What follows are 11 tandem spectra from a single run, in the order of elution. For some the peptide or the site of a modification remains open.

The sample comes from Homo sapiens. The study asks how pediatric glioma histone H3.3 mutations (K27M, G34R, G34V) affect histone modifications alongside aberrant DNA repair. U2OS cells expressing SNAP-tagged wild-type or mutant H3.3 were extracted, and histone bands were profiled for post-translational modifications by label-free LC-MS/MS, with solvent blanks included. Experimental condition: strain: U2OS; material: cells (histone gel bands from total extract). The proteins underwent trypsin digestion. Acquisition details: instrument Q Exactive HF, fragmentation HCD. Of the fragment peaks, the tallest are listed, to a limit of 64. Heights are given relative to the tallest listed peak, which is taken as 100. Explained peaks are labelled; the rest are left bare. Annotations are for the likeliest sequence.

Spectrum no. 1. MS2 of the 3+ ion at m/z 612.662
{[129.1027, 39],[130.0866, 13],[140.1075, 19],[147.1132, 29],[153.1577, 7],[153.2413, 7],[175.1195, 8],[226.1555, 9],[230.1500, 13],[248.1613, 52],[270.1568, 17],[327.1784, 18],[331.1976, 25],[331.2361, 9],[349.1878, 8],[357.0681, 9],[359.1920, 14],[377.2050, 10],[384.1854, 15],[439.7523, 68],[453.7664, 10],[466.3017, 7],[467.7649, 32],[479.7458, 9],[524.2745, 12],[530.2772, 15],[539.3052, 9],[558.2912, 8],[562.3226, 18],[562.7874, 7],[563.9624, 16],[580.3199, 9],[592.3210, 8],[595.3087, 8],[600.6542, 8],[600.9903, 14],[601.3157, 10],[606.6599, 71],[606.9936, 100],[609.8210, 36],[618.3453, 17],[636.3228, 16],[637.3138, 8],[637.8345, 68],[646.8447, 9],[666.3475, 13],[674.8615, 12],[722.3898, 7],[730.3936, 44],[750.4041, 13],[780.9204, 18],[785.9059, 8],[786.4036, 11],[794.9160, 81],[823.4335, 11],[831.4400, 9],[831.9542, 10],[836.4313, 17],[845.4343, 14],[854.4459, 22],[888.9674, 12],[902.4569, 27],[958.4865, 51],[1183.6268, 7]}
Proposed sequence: no reliable match

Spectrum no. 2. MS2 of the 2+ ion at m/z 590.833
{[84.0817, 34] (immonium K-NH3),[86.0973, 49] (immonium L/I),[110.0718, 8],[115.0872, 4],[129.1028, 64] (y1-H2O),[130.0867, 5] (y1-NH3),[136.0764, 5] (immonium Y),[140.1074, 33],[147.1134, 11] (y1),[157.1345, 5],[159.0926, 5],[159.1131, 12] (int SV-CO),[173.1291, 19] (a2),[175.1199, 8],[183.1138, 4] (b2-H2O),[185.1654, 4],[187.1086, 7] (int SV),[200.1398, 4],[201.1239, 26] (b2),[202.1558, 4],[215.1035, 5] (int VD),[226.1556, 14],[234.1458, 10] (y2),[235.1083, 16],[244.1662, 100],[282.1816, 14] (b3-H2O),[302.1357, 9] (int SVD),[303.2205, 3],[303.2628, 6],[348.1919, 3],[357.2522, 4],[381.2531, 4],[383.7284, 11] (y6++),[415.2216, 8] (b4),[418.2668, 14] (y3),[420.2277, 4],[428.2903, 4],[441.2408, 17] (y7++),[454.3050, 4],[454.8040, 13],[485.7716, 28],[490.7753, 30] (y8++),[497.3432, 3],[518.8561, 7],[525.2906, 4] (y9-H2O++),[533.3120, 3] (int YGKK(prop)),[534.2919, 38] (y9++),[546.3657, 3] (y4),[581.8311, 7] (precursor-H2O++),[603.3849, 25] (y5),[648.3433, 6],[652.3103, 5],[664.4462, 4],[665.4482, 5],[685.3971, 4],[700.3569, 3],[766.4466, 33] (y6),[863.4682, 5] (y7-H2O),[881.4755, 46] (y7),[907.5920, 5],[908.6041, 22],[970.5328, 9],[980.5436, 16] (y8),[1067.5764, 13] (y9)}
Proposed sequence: LSVDYGKK(prop)SK [probable]

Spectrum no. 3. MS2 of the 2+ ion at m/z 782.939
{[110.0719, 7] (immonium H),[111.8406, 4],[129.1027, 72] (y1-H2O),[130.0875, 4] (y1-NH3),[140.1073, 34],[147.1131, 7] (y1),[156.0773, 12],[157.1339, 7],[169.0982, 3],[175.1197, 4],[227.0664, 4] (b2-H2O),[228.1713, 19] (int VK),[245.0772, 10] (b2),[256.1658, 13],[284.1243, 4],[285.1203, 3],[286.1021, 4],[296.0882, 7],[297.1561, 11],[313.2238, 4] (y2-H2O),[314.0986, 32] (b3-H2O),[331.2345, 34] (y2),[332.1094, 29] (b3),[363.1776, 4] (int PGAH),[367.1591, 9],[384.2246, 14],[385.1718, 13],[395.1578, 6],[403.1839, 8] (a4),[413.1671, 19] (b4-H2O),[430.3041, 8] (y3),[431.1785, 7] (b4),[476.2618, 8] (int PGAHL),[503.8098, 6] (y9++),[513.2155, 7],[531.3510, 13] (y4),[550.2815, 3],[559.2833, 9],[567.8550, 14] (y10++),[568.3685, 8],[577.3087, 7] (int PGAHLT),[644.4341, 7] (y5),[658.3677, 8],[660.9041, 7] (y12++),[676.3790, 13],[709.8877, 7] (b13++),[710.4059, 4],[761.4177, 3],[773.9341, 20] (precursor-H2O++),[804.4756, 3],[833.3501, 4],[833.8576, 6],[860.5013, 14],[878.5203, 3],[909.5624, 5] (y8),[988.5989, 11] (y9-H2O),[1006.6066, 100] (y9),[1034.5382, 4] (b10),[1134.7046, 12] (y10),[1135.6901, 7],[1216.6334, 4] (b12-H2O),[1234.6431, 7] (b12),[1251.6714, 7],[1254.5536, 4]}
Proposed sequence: EDSVKPGAHLTVK(prop)K [probable]

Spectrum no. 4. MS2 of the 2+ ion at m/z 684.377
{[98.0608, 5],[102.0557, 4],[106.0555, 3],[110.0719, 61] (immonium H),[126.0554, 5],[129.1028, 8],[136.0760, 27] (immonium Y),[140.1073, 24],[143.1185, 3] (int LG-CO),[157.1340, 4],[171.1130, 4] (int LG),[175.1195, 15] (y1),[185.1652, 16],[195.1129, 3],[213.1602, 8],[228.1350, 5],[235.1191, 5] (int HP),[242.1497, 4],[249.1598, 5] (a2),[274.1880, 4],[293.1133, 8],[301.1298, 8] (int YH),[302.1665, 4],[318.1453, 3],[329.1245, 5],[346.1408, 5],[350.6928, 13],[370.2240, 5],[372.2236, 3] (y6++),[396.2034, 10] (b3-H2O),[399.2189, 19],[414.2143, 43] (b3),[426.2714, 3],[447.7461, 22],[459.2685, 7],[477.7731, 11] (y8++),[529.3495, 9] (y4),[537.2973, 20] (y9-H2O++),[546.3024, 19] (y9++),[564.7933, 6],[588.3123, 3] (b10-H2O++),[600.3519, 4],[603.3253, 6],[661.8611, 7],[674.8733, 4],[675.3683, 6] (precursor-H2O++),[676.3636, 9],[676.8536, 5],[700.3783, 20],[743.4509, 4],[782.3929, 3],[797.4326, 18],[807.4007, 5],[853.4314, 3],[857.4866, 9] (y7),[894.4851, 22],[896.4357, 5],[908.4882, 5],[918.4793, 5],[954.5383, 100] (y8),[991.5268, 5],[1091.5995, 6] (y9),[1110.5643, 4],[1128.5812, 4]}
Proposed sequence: IYHPNVDK(prop)LGR [probable]

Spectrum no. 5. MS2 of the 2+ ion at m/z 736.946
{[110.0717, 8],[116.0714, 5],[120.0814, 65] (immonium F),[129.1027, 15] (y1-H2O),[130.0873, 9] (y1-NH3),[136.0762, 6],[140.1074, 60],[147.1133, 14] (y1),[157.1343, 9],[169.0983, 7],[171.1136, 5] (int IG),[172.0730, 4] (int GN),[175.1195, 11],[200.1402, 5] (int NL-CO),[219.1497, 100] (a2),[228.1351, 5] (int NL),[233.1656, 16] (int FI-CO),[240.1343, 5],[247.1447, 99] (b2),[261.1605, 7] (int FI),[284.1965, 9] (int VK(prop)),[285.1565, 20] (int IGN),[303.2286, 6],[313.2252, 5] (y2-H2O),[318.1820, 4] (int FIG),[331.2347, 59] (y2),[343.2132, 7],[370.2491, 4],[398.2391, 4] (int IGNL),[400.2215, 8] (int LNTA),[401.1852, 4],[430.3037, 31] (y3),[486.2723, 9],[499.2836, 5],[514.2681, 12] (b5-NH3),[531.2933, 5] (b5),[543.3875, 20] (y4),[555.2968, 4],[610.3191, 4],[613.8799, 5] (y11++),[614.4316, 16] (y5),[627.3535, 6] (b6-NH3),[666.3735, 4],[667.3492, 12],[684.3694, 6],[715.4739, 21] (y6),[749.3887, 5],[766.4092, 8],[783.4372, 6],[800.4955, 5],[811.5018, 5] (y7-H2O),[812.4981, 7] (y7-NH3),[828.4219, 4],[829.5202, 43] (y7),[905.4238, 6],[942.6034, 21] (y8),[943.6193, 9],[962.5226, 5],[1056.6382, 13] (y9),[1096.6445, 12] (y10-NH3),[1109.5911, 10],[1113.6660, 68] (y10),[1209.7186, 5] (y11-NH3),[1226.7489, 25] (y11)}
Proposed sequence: VFIGNLNTALVK(prop)K [probable]

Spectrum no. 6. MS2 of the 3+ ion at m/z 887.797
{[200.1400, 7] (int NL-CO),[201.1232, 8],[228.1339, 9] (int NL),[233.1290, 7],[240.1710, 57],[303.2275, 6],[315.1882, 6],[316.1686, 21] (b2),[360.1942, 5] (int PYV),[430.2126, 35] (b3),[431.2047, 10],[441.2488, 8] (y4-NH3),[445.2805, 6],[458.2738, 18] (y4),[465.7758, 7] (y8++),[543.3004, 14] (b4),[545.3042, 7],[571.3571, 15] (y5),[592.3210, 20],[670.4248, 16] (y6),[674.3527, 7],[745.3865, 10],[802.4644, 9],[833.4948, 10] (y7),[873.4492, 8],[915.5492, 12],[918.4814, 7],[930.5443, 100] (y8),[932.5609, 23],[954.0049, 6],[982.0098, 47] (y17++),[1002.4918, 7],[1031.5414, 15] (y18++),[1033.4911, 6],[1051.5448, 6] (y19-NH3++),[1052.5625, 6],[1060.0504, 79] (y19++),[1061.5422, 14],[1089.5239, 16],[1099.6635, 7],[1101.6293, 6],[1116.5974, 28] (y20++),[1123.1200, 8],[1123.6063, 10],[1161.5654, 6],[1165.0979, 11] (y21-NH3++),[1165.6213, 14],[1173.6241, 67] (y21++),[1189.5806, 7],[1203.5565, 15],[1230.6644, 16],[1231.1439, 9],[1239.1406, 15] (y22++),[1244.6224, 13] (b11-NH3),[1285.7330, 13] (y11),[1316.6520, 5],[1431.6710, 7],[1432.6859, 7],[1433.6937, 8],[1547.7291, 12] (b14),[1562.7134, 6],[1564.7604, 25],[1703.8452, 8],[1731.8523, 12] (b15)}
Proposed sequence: K(prop)MNLGVGAYRDDNGK(prop)PYVLPSVR [probable]

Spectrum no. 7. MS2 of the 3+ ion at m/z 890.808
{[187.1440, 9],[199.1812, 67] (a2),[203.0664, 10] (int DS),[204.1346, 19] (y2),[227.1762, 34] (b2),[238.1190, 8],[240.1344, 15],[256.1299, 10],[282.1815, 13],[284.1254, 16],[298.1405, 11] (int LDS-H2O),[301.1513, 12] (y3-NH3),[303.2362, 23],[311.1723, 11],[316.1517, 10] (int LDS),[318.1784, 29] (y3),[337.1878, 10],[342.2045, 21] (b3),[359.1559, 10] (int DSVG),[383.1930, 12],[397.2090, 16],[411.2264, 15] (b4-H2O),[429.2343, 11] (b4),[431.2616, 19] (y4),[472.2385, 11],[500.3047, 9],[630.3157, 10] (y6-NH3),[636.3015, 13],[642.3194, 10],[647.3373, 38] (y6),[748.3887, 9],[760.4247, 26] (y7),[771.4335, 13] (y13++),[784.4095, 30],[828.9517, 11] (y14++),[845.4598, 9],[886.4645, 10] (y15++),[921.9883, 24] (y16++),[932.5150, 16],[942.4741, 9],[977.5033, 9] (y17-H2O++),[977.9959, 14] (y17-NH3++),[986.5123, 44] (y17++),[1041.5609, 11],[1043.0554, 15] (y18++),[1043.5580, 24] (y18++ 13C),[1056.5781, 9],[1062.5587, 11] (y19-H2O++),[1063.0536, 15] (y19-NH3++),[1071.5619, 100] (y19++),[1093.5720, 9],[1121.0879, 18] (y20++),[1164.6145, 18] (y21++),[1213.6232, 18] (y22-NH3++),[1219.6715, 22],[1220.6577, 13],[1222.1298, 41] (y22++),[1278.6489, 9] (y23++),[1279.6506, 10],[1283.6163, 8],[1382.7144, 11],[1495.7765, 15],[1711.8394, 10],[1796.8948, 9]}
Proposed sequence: ILDSVGIEADDDRLNK(prop)VISELNGK as its M+1 isotope [probable]

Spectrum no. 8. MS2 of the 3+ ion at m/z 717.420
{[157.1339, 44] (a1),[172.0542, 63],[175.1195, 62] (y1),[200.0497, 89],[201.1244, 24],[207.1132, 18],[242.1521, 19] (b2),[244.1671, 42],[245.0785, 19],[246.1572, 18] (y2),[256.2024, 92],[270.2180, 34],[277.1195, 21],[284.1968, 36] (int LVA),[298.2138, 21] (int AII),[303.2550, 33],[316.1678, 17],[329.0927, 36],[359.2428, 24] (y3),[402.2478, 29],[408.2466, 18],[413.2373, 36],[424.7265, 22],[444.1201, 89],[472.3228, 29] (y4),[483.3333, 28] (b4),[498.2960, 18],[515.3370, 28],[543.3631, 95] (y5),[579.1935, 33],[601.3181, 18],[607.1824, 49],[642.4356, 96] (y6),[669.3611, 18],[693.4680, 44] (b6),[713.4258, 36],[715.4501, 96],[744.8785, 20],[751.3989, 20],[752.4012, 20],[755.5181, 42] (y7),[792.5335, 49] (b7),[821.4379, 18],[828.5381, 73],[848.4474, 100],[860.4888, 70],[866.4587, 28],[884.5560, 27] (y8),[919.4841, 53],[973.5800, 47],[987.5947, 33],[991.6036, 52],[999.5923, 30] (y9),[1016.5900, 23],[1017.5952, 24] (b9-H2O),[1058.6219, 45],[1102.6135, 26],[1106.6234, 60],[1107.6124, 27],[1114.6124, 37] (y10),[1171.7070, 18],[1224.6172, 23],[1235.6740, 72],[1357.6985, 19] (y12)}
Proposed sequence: K(prop)GKLPIVNEDDELVAIIAR as its M+1 isotope [unlikely]; KGK(prop)LPIVNEDDELVAIIAR as its M+1 isotope [unlikely]
The fragments leave the site open.

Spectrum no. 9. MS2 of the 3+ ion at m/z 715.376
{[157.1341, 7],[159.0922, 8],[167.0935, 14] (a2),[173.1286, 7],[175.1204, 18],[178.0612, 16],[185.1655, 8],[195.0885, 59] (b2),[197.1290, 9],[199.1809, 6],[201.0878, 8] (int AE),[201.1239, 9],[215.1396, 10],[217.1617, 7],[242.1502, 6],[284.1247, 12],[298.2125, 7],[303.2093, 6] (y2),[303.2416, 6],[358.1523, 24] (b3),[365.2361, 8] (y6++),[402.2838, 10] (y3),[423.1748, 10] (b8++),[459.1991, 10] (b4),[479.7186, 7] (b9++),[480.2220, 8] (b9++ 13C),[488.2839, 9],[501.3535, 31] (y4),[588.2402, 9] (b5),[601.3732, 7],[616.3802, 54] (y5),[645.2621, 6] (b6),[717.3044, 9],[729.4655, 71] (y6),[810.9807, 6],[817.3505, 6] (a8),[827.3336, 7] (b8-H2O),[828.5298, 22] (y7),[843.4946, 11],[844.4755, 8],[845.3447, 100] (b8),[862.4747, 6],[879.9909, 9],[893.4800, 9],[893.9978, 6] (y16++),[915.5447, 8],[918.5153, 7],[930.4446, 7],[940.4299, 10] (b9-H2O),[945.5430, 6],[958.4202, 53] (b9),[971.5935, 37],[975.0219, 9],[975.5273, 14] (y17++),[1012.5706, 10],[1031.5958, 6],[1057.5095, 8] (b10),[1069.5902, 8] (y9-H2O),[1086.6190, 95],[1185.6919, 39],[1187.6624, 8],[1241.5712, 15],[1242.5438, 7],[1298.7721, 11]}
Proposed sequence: GHYTEGAELVD(cam)SVLDVVRK [possible]

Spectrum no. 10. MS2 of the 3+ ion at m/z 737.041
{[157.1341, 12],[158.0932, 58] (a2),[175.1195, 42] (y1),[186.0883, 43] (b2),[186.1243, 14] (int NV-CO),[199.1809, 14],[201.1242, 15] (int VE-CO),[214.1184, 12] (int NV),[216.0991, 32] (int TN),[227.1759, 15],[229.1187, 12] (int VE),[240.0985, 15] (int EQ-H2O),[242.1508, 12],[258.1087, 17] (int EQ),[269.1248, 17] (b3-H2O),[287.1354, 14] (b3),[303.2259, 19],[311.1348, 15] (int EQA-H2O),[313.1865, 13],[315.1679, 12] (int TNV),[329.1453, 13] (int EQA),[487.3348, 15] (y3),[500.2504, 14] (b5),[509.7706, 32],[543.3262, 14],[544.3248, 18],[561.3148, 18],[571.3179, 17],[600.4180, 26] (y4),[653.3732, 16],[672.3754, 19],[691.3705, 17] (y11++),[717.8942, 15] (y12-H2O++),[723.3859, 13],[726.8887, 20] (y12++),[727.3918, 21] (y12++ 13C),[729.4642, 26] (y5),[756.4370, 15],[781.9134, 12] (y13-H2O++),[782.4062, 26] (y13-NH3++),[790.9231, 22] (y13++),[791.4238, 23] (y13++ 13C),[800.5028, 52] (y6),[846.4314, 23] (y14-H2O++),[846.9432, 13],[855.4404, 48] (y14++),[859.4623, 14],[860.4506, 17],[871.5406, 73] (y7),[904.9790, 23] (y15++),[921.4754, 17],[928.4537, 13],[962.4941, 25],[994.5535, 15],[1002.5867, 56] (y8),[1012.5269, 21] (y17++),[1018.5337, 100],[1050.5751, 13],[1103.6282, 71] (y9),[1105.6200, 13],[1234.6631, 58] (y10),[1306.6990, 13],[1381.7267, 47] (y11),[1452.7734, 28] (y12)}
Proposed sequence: NATNVEQAFMTMAAEIK(prop)KR [likely]; NATNVEQAFMTMAAEIKK(prop)R [unlikely]
The fragments leave the site open.

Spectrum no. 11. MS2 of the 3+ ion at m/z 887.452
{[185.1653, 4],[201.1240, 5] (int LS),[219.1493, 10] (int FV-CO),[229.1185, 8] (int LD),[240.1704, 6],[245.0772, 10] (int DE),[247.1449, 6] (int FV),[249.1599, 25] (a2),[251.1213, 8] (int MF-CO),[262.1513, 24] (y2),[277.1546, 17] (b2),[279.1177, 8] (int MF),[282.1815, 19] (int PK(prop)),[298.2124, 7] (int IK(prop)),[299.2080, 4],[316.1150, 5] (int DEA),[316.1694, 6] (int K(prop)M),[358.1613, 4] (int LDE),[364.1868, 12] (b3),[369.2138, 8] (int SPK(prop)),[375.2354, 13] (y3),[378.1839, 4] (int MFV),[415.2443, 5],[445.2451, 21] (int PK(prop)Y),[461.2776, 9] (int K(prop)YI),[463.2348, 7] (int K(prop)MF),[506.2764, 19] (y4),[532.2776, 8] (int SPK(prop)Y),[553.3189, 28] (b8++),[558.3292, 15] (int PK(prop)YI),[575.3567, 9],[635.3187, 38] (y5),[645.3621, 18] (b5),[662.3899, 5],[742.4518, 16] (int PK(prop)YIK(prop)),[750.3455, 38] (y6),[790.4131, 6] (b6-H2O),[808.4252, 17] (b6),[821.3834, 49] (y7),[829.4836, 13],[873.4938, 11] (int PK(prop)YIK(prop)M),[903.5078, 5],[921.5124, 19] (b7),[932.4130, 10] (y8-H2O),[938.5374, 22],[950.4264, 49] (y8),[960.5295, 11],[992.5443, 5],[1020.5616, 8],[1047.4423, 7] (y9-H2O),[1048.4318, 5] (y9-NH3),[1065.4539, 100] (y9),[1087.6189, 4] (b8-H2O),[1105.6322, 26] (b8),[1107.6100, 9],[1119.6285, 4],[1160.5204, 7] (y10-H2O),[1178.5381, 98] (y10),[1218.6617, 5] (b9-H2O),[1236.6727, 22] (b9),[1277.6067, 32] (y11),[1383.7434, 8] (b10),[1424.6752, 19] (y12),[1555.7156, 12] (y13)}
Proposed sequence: YLSPK(prop)YIK(prop)MFVLDEADEMLSR [probable]